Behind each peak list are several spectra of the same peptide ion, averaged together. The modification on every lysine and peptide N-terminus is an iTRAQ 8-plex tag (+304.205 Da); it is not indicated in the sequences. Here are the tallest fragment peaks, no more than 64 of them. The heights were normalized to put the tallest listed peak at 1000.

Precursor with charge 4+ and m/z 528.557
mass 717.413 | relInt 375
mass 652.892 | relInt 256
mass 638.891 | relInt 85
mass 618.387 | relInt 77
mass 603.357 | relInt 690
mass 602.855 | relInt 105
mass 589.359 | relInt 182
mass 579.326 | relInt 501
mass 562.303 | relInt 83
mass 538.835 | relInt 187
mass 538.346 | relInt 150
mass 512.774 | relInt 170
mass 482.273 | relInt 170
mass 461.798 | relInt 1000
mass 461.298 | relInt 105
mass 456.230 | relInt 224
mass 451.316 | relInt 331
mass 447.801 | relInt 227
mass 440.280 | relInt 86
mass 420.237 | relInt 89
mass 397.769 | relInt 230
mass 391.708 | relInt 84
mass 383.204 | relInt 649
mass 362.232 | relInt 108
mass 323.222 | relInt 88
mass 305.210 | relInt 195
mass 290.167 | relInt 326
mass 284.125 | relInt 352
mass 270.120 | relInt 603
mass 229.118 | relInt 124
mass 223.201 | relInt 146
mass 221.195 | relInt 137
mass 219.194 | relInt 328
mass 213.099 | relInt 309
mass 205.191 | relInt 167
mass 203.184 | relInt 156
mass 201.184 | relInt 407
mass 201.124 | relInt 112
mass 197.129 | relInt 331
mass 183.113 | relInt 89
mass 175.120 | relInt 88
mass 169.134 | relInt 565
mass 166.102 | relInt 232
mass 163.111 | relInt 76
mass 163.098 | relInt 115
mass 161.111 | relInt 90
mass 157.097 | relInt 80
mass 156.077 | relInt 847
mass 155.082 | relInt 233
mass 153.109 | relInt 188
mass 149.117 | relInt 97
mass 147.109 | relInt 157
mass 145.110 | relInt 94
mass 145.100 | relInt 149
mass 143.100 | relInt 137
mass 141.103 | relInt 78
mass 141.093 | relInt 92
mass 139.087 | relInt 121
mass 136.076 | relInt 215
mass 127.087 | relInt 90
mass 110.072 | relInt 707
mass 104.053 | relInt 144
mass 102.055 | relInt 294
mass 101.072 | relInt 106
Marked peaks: 156.08 y1, 213.10 y2, 270.12 y3, 383.20 y4, 482.27 y5, 579.33 y6, 290.17 y6^2, 362.23 b1, 397.77 b2^2, 461.80 b3^2, 538.84 b5^2, 603.36 b6^2, 652.89 b7^2, 717.41 b8^2, 127.09 internal PG-28, 155.08 internal PG, 169.13 internal VP-28, 197.13 internal VP, 201.12 internal EV-28, 229.12 internal EV, 284.13 internal PGE, 101.07 Imm-Q, 102.06 Imm-E, 110.07 Imm-H, 305.21 intact tag
Potential peptides:
1. GKQPGEVEVPVIGGH	high
Modified residues: only the fixed ones; Molecular formula: C80[13C]14H155N25[15N]2O27; Intensity explained: 62%; Backbone bonds with an ion: 13 of 14; Organism: Escherichia coli; Order not shown by the fragments: P4-G5

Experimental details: Sampled organism(s): Escherichia coli. The data were collected using HCD fragmentation.